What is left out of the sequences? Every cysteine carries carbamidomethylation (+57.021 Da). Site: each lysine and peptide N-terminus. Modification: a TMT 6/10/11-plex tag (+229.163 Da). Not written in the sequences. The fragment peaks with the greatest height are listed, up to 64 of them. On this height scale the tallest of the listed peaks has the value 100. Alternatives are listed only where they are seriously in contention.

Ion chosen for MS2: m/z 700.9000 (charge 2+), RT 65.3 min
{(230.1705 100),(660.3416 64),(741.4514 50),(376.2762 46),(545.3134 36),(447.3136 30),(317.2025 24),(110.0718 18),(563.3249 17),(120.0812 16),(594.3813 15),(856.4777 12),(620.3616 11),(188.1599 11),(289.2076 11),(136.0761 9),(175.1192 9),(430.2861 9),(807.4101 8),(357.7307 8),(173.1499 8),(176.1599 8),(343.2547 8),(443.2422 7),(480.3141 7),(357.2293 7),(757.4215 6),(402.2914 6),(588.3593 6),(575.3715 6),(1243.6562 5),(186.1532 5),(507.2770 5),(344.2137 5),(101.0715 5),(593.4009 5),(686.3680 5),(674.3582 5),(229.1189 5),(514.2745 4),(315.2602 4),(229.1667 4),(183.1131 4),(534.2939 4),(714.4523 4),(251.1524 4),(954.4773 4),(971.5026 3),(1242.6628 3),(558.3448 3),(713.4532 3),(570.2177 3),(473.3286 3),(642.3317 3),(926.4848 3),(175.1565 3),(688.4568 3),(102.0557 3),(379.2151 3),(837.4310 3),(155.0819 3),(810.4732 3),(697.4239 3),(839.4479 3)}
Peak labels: y1 +K at 376.28 | y2 +A at 447.31 | y3 +F at 594.38 | y4 +F at 741.45 | y5 +N[Deamidated] at 856.48 | y6 +D at 971.50 | b1 +S at 317.20 | b2 +L at 430.29 | b3 +D at 545.31 | b4 +N[Deamidated] at 660.34 | b5 +F at 807.41 | b6 +F at 954.48 | y5-NH3 at 839.45 | b4-H2O at 642.33 | a1 at 289.21 | a2 at 402.29 | a6 at 926.48 | int. LD at 229.12 | imm F at 120.08 | cleaved tag at 230.17
Likeliest peptide: SLDN[Deamidated]FFAK [0.99]
Mods: deamidation on N4
Chemical formula: C60[13C]8H103N11[15N]2O18
Intensity explained: 64%
Bonds covered: 7 of 7
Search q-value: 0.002
Precursor neutral mass: 1399.785 Da
Order taken from the database: none

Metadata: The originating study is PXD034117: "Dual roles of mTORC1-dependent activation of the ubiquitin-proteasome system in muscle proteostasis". Sample source (organism): Mus musculus. Conditions of this sample: material: skeletal muscle. The digestion used trypsin. The mass spectrometer used for acquisition was Q Exactive HF.